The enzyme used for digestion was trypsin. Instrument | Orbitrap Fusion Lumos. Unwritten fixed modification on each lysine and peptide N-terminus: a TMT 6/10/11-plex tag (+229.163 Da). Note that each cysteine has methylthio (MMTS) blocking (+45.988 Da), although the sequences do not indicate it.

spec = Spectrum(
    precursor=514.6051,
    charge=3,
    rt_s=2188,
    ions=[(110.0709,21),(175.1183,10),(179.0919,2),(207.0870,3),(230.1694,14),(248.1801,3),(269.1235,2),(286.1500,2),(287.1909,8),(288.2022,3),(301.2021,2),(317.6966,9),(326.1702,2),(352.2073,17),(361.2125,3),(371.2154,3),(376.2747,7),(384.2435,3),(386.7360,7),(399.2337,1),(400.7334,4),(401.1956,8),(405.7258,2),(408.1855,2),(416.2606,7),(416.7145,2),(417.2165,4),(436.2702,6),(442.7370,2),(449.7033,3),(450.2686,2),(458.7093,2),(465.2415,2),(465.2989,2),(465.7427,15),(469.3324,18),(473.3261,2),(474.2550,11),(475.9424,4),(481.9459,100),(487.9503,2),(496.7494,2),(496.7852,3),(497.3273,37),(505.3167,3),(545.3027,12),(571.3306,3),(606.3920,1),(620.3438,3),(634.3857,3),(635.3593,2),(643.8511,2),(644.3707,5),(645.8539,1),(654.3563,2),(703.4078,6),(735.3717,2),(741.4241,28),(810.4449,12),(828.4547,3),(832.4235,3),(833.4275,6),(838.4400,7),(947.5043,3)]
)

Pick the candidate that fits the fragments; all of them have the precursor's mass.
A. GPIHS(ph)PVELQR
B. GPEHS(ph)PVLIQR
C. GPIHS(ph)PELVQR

GPIHS(ph)PVELQR, candidate A. Counting the matched b and y ions gives 12 for A, 4 for B and 10 for C.

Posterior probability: 99%
Fragment annotation:
| m/z | ion |
|---|---|
| 110.0709 | Imm-H |
| 175.1183 | y1 |
| 230.1694 | whole tag |
| 286.1500 | y2-NH3 |
| 287.1909 | b1 |
| 317.6966 | b4 2+ |
| 326.1702 | PVE internal |
| 352.2073 | b5-H3PO4 2+ |
| 371.2154 | y6 2+ |
| 384.2435 | b2 |
| 399.2337 | y3-NH3 |
| 400.7334 | b6-H3PO4 2+ |
| 401.1956 | b5 2+ |
| 405.7258 | y7-H3PO4 2+ |
| 416.2606 | y3 |
| 450.2686 | b7-H3PO4 2+ |
| 469.3324 | a3 |
| 474.2550 | y8-H3PO4 2+ |
| 481.9459 | precursor-H3PO4 3+ |
| 497.3273 | b3 |
| 545.3027 | y4 |
| 571.3306 | b9-H3PO4 2+ |
| 606.3920 | a4 |
| 634.3857 | b4 |
| 635.3593 | b10-H3PO4 2+ |
| 644.3707 | y5 |
| 703.4078 | b5-H3PO4 |
| 741.4241 | y6 |
| 810.4449 | y7-H3PO4 |
| 947.5043 | y8-H3PO4 |